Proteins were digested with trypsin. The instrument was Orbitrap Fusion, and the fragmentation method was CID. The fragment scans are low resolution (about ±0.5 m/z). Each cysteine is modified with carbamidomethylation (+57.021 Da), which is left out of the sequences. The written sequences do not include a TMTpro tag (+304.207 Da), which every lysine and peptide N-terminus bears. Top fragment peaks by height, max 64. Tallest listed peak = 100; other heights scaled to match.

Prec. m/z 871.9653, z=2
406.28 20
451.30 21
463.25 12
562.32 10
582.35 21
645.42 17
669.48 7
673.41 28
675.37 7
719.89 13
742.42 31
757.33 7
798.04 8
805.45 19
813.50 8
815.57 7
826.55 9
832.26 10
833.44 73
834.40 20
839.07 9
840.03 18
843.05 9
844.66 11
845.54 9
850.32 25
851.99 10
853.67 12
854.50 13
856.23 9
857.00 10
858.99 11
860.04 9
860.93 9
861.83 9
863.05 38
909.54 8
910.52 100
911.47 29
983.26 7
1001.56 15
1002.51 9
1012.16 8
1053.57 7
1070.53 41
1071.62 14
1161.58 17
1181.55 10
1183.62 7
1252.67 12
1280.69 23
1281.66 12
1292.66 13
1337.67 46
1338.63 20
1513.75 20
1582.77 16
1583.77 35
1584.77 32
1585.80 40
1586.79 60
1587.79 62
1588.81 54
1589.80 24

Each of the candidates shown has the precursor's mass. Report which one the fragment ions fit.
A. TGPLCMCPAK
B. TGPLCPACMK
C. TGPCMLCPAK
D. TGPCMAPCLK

Option B: TGPLCPACMK. Ion types: b and y; matched: 12 for A, 17 for B, 9 for C and 9 for D.

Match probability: 99%
Marked peaks:
| m/z | ion |
|---|---|
| 451.30 | y1 |
| 582.35 | y2 |
| 742.42 | y3 |
| 813.50 | y4 |
| 910.52 | y5 |
| 1070.53 | y6 |
| 1183.62 | y7 |
| 1280.69 | y8 |
| 1337.67 | y9 |
| 669.48 | y9^2 |
| 406.28 | b1 |
| 463.25 | b2 |
| 673.41 | b4 |
| 833.44 | b5 |
| 1001.56 | b7 |
| 1161.58 | b8 |
| 1292.66 | b9 |
| 1053.57 | y6-NH3 |
| 815.57 | b5-H2O |
| 645.42 | a4 |
| 805.45 | a5 |
| 863.05 | parent-H2O^2 |
| 834.40 | b5+i |
| 911.47 | y5+i |
| 1002.51 | b7+i |
| 1071.62 | y6+i |
| 1281.66 | y8+i |
| 1338.63 | y9+i |